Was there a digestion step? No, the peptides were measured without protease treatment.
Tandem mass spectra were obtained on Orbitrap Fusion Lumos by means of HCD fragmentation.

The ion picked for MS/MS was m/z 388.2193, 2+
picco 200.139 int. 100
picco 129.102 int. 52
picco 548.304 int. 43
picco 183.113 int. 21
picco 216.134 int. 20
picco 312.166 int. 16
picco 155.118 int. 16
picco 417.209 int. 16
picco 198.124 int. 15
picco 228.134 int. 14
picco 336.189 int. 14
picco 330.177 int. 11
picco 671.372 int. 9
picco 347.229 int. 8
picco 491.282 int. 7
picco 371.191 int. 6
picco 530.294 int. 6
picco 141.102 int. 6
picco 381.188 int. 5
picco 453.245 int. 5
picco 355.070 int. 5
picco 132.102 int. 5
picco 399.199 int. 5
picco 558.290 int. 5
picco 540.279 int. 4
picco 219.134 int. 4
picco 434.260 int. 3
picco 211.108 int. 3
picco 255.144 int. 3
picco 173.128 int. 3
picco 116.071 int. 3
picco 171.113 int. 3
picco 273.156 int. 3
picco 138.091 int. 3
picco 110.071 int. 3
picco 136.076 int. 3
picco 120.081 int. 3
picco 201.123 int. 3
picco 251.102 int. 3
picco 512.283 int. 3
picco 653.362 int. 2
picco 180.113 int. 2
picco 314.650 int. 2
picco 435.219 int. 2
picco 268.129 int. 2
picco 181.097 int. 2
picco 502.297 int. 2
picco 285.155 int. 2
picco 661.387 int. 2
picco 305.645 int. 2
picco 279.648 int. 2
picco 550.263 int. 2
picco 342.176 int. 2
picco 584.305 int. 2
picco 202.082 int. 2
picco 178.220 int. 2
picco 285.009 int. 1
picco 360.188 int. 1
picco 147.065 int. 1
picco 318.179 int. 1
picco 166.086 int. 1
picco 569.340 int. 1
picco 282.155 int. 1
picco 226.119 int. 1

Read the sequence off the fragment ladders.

A neutral mass of 774.424 Da follows from the precursor at m/z 388.2193 with charge 2+.

y series, C-terminal residue first, counted from water plus a proton (19.018):
y1 132.102: +113.084 = L/I
y2 219.134: +87.032 = S
y3 347.229: +128.095 = K
y4 434.260: +87.031 = S
y5 491.282: +57.022 = G
y6 548.304: +57.022 = G
y7 661.387: +113.083 = L/I
Beyond the last y ion, up to the whole peptide (MH+): 114.04 = N

b series (read from the N-terminus; start 1.007, a proton):
b2 228.134: +227.127 = a gap that may be A + R, or L/I + N, or Q + V (this step gives no order)
b3 285.155: +57.021 = G
b4 342.176: +57.021 = G

Match = NLGGSKSI, mass (calc.) = 774.424 Da. These steps cannot tell L from I.

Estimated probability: 0.99
Matched peaks: 132.102 -> y1 | 219.134 -> y2 | 347.229 -> y3 | 434.260 -> y4 | 491.282 -> y5 | 548.304 -> y6 | 661.387 -> y7 | 228.134 -> b2 | 285.155 -> b3 | 342.176 -> b4 | 201.123 -> y2-H2O | 530.294 -> y6-H2O | 211.108 -> b2-NH3 | 268.129 -> b3-NH3 | 540.279 -> b6-NH3 | 200.139 -> a2 | 171.113 -> LG internal | 198.124 -> SK-H2O internal | 202.082 -> GGS internal | 216.134 -> SK internal | 255.144 -> GSK-H2O internal | 273.156 -> GSK internal | 330.177 -> GGSK internal | 360.188 -> GSKS internal